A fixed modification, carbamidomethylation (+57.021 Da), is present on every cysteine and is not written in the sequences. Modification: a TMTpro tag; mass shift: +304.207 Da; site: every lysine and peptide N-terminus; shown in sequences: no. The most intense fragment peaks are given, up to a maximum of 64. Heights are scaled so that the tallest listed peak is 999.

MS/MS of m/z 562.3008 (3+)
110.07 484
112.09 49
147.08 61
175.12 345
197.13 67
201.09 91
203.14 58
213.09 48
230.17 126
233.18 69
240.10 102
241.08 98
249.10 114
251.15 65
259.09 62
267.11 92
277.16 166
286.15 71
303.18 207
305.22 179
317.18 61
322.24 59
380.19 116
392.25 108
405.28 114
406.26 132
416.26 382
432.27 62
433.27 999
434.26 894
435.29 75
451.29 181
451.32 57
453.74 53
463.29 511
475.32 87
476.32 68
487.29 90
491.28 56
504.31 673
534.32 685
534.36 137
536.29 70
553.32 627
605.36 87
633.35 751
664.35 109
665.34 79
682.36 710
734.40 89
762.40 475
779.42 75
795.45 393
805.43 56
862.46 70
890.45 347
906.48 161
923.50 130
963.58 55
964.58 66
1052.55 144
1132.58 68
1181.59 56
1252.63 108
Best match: QAEEQIEHLQR - probable, 90%
Theoretical neutral mass: 1683.8865 Da | Precursor mass error: -3.5 ppm | Share of listed intensity explained: 70% | Bonds covered: 10 of 10 | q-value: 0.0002 | Protein match: E3 ubiquitin-protein ligase BRE1B (RNF40, O75150) | Location: 732-742 | Observed mass: 1683.881 Da
Ion assignments:
110.07 484 immonium H
112.09 49 immonium R-17
147.08 61 ?
175.12 345 y1
197.13 67 ?
201.09 91 int. AE
203.14 58 ?
213.09 48 ?
230.17 126 ?
233.18 69 ?
240.10 102 ?
241.08 98 int. EE-18
249.10 114 int. EH-18
251.15 65 int. HL
259.09 62 int. EE
267.11 92 int. EH
277.16 166 y4(2+)
286.15 71 y2-17
303.18 207 y2
305.22 179 whole tag
317.18 61 ?
322.24 59 ?
380.19 116 int. IEH
392.25 108 ?
405.28 114 a1
406.26 132 ?
416.26 382 y3
432.27 62 ?
433.27 999 b1
434.26 894 ?
435.29 75 ?
451.29 181 ?
451.32 57 ?
453.74 53 y7-17(2+)
463.29 511 ?
475.32 87 ?
476.32 68 a2
487.29 90 b2-17
491.28 56 ?
504.31 673 b2
534.32 685 ?
534.36 137 ?
536.29 70 y4-17
553.32 627 y4
605.36 87 a3
633.35 751 b3
664.35 109 y5-18
665.34 79 y5-17
682.36 710 y5
734.40 89 a4
762.40 475 b4
779.42 75 ?
795.45 393 y6
805.43 56 ?
862.46 70 a5
890.45 347 b5
906.48 161 y7-17
923.50 130 y7
963.58 55 ?
964.58 66 ?
1052.55 144 y8
1132.58 68 b7
1181.59 56 y9
1252.63 108 y10

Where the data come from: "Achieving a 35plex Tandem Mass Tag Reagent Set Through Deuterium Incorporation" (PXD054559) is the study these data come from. The sample derives from Homo sapiens. Experimental condition: material: cells. The proteins were cleaved with trypsin. These are HCD spectra.